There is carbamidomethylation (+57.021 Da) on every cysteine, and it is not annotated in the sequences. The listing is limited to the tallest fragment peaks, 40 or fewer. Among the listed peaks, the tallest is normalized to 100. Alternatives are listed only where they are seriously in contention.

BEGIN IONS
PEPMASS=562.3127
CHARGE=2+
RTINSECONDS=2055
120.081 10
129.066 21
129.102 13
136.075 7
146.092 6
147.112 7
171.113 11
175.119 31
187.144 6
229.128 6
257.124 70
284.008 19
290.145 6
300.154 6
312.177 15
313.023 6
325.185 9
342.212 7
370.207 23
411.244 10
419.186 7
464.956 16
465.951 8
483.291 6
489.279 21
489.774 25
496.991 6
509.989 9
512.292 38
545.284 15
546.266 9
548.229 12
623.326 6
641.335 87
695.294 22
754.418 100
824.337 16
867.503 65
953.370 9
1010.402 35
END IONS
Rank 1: GAQLLETVHR (confident)
Modified residues: none | Molecular formula: C48H82N16O15 | Precursor mass error: -3.3 ppm | Share of listed intensity explained: 66% | Cleavages seen: 8 of 9 | Protein: Histone acetyltransferase type B catalytic subunit (HAT1, O14929) | Residues: 253-262 | Species: Homo sapiens
Peak assignments: 129.07 -> b2, 175.12 -> y1, 229.13 -> a3, 257.12 -> b3, 312.18 -> y2, 342.21 -> a4, 370.21 -> b4, 411.24 -> y3, 483.29 -> b5, 489.28 -> y8-H2O 2+, 489.77 -> y8-NH3 2+, 512.29 -> y4, 623.33 -> y5-H2O, 641.34 -> y5, 754.42 -> y6, 867.50 -> y7

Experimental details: The material is from Homo sapiens. The peptide ions were fragmented by HCD.